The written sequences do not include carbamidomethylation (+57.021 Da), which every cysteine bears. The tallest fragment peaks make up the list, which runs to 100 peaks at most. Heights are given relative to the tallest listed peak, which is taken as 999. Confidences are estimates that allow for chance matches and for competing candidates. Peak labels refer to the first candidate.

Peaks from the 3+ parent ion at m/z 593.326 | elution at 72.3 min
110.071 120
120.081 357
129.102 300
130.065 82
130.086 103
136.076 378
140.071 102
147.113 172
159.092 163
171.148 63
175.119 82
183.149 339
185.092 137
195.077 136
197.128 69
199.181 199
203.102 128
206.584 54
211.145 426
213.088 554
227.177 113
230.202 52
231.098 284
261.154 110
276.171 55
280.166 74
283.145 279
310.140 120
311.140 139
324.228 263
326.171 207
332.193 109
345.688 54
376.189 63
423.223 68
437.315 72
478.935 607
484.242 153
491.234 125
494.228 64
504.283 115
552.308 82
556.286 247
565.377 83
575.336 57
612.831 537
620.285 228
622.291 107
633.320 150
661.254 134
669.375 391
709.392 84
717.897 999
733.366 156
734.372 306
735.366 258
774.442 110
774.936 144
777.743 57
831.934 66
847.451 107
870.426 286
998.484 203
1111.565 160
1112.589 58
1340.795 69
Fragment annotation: 110.07 = imm H; 129.10 = y1-H2O; 130.09 = y1-NH3; 147.11 = y1; 183.15 = int LP-CO; 199.18 = int LL-CO; 203.10 = a2; 211.15 = int LP; 213.09 = b2-H2O; 227.18 = int LL; 231.10 = b2; 261.15 = y2; 324.23 = int LPL; 326.17 = b3-H2O; 332.19 = y3; 423.22 = b4-H2O; 437.32 = int LPLL; 478.94 = y12+++; 491.23 = y8-NH3++; 556.29 = y9++; 612.83 = y10++; 620.29 = y5; 669.38 = y11++; 709.39 = y12-NH3++; 717.90 = y12++; 733.37 = y6; 774.44 = y13++; 870.43 = y7; 998.48 = y8; 1111.57 = y9
Candidates, best first: {"ETLPLLLQHLCQANK": "firm, 99%"}
Chemical formula: C78H132N22O23S | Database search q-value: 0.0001 | Precursor neutral mass: 1776.956 Da

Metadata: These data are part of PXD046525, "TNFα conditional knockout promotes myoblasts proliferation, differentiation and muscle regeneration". Sample: Mus musculus. Sample details: material: primary myoblasts; genotype: floxed control (Tnf flox); time: 2 days differentiation; extract: cytoplasmic protein fraction. Digestion was done with trypsin. MS instrument: Orbitrap Exploris 480 | fragmentation: HCD.